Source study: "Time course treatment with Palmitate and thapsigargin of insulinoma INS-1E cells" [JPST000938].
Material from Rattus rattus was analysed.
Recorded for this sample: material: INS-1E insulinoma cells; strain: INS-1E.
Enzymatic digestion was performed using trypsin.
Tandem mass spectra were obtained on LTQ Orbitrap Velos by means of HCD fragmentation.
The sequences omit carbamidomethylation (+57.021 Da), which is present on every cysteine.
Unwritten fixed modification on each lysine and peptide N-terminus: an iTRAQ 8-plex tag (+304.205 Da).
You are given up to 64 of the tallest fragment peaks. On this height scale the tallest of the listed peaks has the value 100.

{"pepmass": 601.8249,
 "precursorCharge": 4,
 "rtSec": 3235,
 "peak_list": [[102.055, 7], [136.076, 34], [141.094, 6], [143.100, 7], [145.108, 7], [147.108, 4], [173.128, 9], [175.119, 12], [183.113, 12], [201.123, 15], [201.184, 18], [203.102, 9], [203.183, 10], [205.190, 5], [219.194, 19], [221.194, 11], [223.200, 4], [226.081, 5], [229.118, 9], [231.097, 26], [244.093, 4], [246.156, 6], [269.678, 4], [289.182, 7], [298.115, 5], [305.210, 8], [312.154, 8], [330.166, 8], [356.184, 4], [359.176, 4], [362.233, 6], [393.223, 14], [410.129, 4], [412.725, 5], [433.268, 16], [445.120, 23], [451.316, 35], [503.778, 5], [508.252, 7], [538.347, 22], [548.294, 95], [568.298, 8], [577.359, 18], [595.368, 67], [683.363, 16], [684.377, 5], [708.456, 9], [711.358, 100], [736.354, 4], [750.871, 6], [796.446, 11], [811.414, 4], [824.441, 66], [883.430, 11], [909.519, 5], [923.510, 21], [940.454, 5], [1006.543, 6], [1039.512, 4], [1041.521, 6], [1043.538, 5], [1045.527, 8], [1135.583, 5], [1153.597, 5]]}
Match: GADYLVTEVENGGSLGSK
Match confidence: 0.99
Calculated monoisotopic mass: 2403.2743 Da
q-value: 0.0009
Peaks accounted for:
451.316 y1+
538.347 y2+
269.678 y2++
595.368 y3+
708.456 y4+
909.519 y7+
362.233 b1+
433.268 b2+
548.294 b3+
711.358 b4+
824.441 b5+
923.510 b6+
1153.597 b8+
577.359 y3-H2O+
289.182 y3-H2O++
503.778 y8-NH3++
568.298 y9-NH3++
1006.543 b7-H2O+
1135.583 b8-H2O+
683.363 a4+
796.446 a5+
173.128 int VT-CO
183.113 int VT-H2O
201.123 int VT
203.102 int TE-CO
226.081 int EN-H2O
229.118 int EV
231.097 int TE
244.093 int EN
312.154 int VTE-H2O
330.166 int VTE
102.055 immonium E
136.076 immonium Y
305.210 tag ion
684.377 a4+ iso1